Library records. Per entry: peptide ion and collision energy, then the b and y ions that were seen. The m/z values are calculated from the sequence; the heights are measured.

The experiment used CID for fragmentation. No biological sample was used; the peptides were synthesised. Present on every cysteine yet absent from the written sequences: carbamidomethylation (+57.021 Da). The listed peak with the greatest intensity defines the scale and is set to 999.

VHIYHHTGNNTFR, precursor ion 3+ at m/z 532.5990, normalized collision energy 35
* (175.119, 9) y1
* (212.121, 1) y3^2
* (237.135, 293) b2
* (257.145, 1) b4^2
* (269.143, 1) y4^2
* (322.187, 7) y2
* (325.674, 2) b5^2
* (326.164, 2) y5^2
* (350.219, 130) b3
* (394.204, 59) b6^2
* (405.199, 26) y7^2
* (423.235, 32) y3
* (444.727, 52) b7^2
* (473.728, 95) y8^2
* (513.282, 18) b4
* (537.278, 13) y4
* (542.258, 92) y9^2
* (587.281, 9) b10^2
* (623.789, 135) y10^2
* (637.805, 12) b11^2
* (650.341, 73) b5
* (651.321, 49) y5
* (680.331, 999) y11^2
* (708.342, 108) y6
* (711.339, 6) b12^2
* (748.861, 29) y12^2
* (787.400, 17) b6
* (809.390, 113) y7
* (888.448, 1) b7
* (945.469, 1) b8
* (946.449, 48) y8
* (1059.512, 1) b9
* (1083.508, 3) y9
* (1246.571, 1) y10

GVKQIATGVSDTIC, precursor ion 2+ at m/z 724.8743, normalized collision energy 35
* (285.192, 18) b3
* (292.133, 108) y2
* (378.224, 4) b8^2
* (393.180, 60) y3
* (413.251, 62) b4
* (471.274, 4) b10^2
* (508.207, 104) y4
* (526.335, 379) b5
* (528.788, 9) b11^2
* (579.312, 100) b12^2
* (595.239, 554) y5
* (597.372, 446) b6
* (635.854, 188) b13^2
* (646.829, 91) y12^2
* (694.308, 76) y6
* (696.364, 9) y13^2
* (698.420, 447) b7
* (751.329, 326) y7
* (755.441, 54) b8
* (852.377, 606) y8
* (854.509, 999) b9
* (923.414, 603) y9
* (941.541, 146) b10
* (1036.498, 74) y10
* (1056.568, 151) b11
* (1157.616, 169) b12
* (1164.557, 103) y11
* (1270.700, 611) b13
* (1292.651, 18) y12

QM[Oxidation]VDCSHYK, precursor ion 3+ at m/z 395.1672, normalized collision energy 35
* (147.113, 50) y1
* (224.121, 4) y3^2
* (267.637, 27) y4^2
* (276.101, 39) b2
* (310.176, 57) y2
* (347.652, 219) y5^2
* (375.170, 136) b3
* (405.166, 999) y6^2
* (437.663, 59) b7^2
* (454.700, 325) y7^2
* (490.197, 61) b4
* (519.194, 169) b8^2
* (528.218, 91) y8^2
* (534.267, 136) y4
* (650.227, 10) b5
* (694.298, 20) y5
* (737.259, 5) b6
* (809.325, 5) y6
* (908.393, 1) y7

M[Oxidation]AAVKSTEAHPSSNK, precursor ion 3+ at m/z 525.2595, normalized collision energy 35
* (147.113, 1) y1
* (174.598, 5) y3^2
* (218.114, 5) y4^2
* (219.080, 49) b2
* (259.144, 17) b5^2
* (261.156, 55) y2
* (266.640, 8) y5^2
* (290.117, 145) b3
* (302.660, 9) b6^2
* (335.169, 22) y6^2
* (348.188, 10) y3
* (353.184, 6) b7^2
* (370.688, 11) y7^2
* (389.185, 21) b4
* (417.705, 322) b8^2
* (435.209, 55) y8^2
* (435.220, 55) y4
* (453.223, 22) b9^2
* (517.280, 999) b5
* (529.249, 2) y10^2
* (532.273, 13) y5
* (570.279, 16) b11^2
* (593.297, 37) y11^2
* (604.312, 14) b6
* (613.795, 25) b12^2
* (669.331, 29) y6
* (678.349, 13) y13^2
* (705.360, 30) b7
* (714.333, 19) b14^2
* (740.369, 248) y7
* (834.403, 76) b8
* (869.411, 10) y8
* (905.440, 51) b9
* (1042.499, 3) b10

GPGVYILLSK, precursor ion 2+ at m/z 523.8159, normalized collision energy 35
* (147.113, 1) y1
* (155.081, 27) b2
* (212.103, 96) b3
* (234.145, 71) y2
* (287.202, 1) y5^2
* (311.171, 286) b4
* (347.229, 87) y3
* (368.734, 9) y6^2
* (460.313, 110) y4
* (474.235, 92) b5
* (495.305, 104) y9^2
* (573.397, 175) y5
* (587.319, 71) b6
* (700.403, 68) b7
* (736.460, 999) y6
* (813.487, 113) b8
* (835.529, 55) y7
* (892.550, 220) y8
* (900.519, 21) b9
* (989.603, 1) y9

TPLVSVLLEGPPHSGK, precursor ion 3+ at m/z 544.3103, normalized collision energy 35
* (199.108, 99) b2
* (204.134, 29) y2
* (214.616, 4) y4^2
* (263.143, 11) y5^2
* (291.166, 116) y3
* (312.192, 393) b3
* (340.180, 378) y7^2
* (404.701, 129) y8^2
* (411.260, 158) b4
* (428.225, 44) y4
* (461.243, 222) y9^2
* (498.292, 45) b5
* (517.785, 121) y10^2
* (525.278, 255) y5
* (567.319, 63) y11^2
* (597.361, 131) b6
* (610.835, 776) y12^2
* (622.331, 675) y6
* (660.370, 567) y13^2
* (670.882, 91) b13^2
* (679.352, 906) y7
* (710.445, 535) b7
* (714.398, 54) b14^2
* (716.912, 999) y14^2
* (742.909, 39) b15^2
* (765.438, 179) y15^2
* (808.395, 409) y8
* (823.529, 215) b8
* (921.479, 111) y9
* (952.571, 84) b9
* (1009.593, 66) b10
* (1034.563, 22) y10
* (1133.631, 3) y11
* (1220.663, 6) y12

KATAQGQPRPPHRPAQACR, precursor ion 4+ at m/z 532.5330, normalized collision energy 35
* (168.078, 1) y2^2
* (175.119, 4) y1
* (200.139, 16) b2
* (279.156, 2) b6^2
* (286.817, 1) y7^3
* (301.187, 4) b3
* (303.145, 1) y5^2
* (332.503, 1) y8^3
* (335.150, 1) y2
* (343.185, 2) b7^2
* (351.671, 8) y6^2
* (364.854, 1) y9^3
* (372.224, 5) b4
* (378.212, 1) b11^3
* (391.711, 1) b8^2
* (397.205, 5) y10^3
* (406.187, 1) y3
* (423.899, 1) b12^3
* (429.722, 2) y7^2
* (449.239, 3) y11^3
* (469.762, 34) b9^2
* (475.932, 40) b13^3
* (481.590, 25) y12^3
* (498.251, 5) y8^2
* (500.283, 6) b5
* (508.283, 11) b14^3
* (518.288, 5) b10^2
* (524.276, 471) y13^3
* (546.778, 7) y9^2
* (557.304, 7) b6
* (574.648, 10) b16^3
* (585.969, 151) y15^3
* (595.304, 74) y10^2
* (598.327, 7) b17^3
* (605.282, 5) y5
* (609.648, 213) y16^3
* (635.344, 6) b12^2
* (651.671, 15) b18^3
* (667.010, 999) y18^3
* (673.355, 1) y11^2
* (685.363, 6) b7
* (702.335, 37) y6
* (713.395, 35) b13^2
* (721.881, 6) y12^2
* (782.416, 1) b8
* (797.440, 4) b15^2
* (858.436, 1) y7
* (861.469, 1) b16^2
* (878.450, 2) y15^2
* (896.987, 1) b17^2
* (913.969, 3) y16^2
* (964.493, 1) y17^2
* (977.003, 1) b18^2
* (995.495, 1) y8

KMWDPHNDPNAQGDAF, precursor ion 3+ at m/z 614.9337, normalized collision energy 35
* (237.123, 30) y2
* (260.143, 4) b2
* (281.128, 4) b4^2
* (352.150, 5) y3
* (398.184, 3) b6^2
* (409.172, 23) y4
* (446.222, 7) b3
* (455.205, 7) b7^2
* (512.719, 31) b8^2
* (537.230, 39) y5
* (561.245, 86) b9^2
* (561.249, 86) b4
* (593.250, 36) y11^2
* (608.267, 16) y6
* (641.776, 66) y12^2
* (653.785, 140) b11^2
* (658.302, 4) b5
* (699.289, 10) y13^2
* (717.815, 267) b12^2
* (722.310, 7) y7
* (746.325, 24) b13^2
* (792.329, 8) y14^2
* (795.361, 20) b6
* (803.839, 294) b14^2
* (819.363, 22) y8
* (839.357, 999) b15^2
* (857.849, 41) y15^2
* (909.404, 4) b7
* (934.390, 10) y9
* (1024.431, 3) b8
* (1048.433, 1) y10
* (1121.483, 1) b9
* (1185.492, 1) y11
* (1235.526, 1) b10
* (1306.563, 1) b11

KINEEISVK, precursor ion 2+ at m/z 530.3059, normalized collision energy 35
* (242.186, 58) b2
* (243.140, 5) b4^2
* (246.181, 45) y2
* (333.213, 163) y3
* (356.229, 23) b3
* (407.719, 12) b7^2
* (409.716, 13) y7^2
* (446.297, 247) y4
* (457.253, 34) b8^2
* (466.258, 55) y8^2
* (485.272, 63) b4
* (575.340, 177) y5
* (614.314, 91) b5
* (704.383, 135) y6
* (727.398, 110) b6
* (814.430, 141) b7
* (818.425, 999) y7
* (913.499, 277) b8
* (931.509, 777) y8

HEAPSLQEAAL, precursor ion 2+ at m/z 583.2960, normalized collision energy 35
* (203.139, 15) y2
* (267.109, 2) b2
* (274.176, 4) y3
* (318.161, 1) b6^2
* (338.146, 14) b3
* (382.190, 2) b7^2
* (403.219, 15) y4
* (435.199, 1) b4
* (446.712, 34) b8^2
* (482.230, 218) b9^2
* (517.749, 999) b10^2
* (522.231, 4) b5
* (531.277, 22) y5
* (635.315, 19) b6
* (644.361, 2) y6
* (731.393, 1) y7
* (763.373, 25) b7
* (828.446, 13) y8
* (892.416, 21) b8
* (899.483, 1) y9
* (963.453, 54) b9
* (1034.490, 20) b10

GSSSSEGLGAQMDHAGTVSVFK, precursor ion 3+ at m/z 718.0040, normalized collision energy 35
* (232.093, 1) b3
* (294.181, 17) y2
* (319.125, 13) b4
* (369.213, 3) y7^2
* (393.250, 7) y3
* (406.157, 12) b5
* (473.261, 42) y9^2
* (480.282, 23) y4
* (530.775, 25) y10^2
* (535.199, 34) b6
* (579.350, 10) y5
* (592.221, 11) b7
* (596.295, 75) y11^2
* (660.324, 118) y12^2
* (672.778, 27) b14^2
* (680.398, 10) y6
* (695.843, 129) y13^2
* (705.305, 99) b8
* (724.354, 327) y14^2
* (737.419, 40) y7
* (762.326, 26) b9
* (780.896, 197) y15^2
* (787.331, 15) b17^2
* (808.456, 31) y8
* (809.406, 999) y16^2
* (833.364, 18) b10
* (873.928, 471) y17^2
* (880.381, 5) b19^2
* (917.444, 493) y18^2
* (929.915, 9) b20^2
* (945.515, 32) y9
* (960.960, 331) y19^2
* (961.422, 331) b11
* (1003.450, 3) b21^2
* (1004.476, 177) y20^2
* (1047.992, 3) y21^2
* (1060.542, 23) y10
* (1092.463, 4) b12
* (1191.583, 8) y11
* (1207.490, 6) b13
* (1319.641, 2) y12
* (1344.548, 1) b14
* (1447.700, 1) y14
* (1617.805, 1) y16

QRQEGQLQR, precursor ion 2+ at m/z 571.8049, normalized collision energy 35
* (175.119, 56) y1
* (285.167, 69) b2
* (300.148, 12) b5^2
* (301.174, 17) y5^2
* (303.178, 11) y2
* (364.178, 7) b6^2
* (413.226, 86) b3
* (416.262, 97) y3
* (429.725, 39) y7^2
* (507.776, 284) y8^2
* (542.268, 131) b4
* (544.320, 999) y4
* (599.290, 12) b5
* (601.342, 6) y5
* (730.384, 18) y6
* (858.443, 41) y7
* (968.491, 74) b8
* (1014.544, 67) y8

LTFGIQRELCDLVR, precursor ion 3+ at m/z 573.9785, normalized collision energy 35
* (175.119, 5) y1
* (194.139, 1) y3^2
* (215.139, 62) b2
* (274.187, 8) y2
* (331.668, 14) y5^2
* (362.207, 4) b3
* (387.271, 19) y3
* (388.210, 8) y6^2
* (408.740, 13) b7^2
* (419.229, 13) b4
* (452.731, 7) y7^2
* (473.261, 27) b8^2
* (529.803, 56) b9^2
* (530.782, 38) y8^2
* (532.313, 25) b5
* (594.811, 127) y9^2
* (609.819, 5) b10^2
* (651.353, 58) y10^2
* (660.372, 13) b6
* (662.329, 63) y5
* (667.332, 19) b11^2
* (679.864, 246) y11^2
* (723.874, 13) b12^2
* (753.398, 999) y12^2
* (773.408, 7) b13^2
* (775.413, 20) y6
* (803.922, 124) y13^2
* (816.473, 2) b7
* (904.456, 10) y7
* (945.515, 10) b8
* (1058.599, 3) b9
* (1060.557, 1) y8
* (1188.615, 1) y9

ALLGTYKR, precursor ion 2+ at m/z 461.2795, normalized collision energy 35
* (175.119, 55) y1
* (185.128, 164) b2
* (284.166, 19) y4^2
* (298.213, 38) b3
* (303.214, 48) y2
* (312.677, 68) y5^2
* (355.234, 24) b4
* (369.219, 999) y6^2
* (374.224, 8) b7^2
* (425.761, 152) y7^2
* (466.277, 33) y3
* (567.325, 112) y4
* (619.345, 75) b6
* (624.346, 561) y5
* (737.430, 439) y6
* (747.440, 13) b7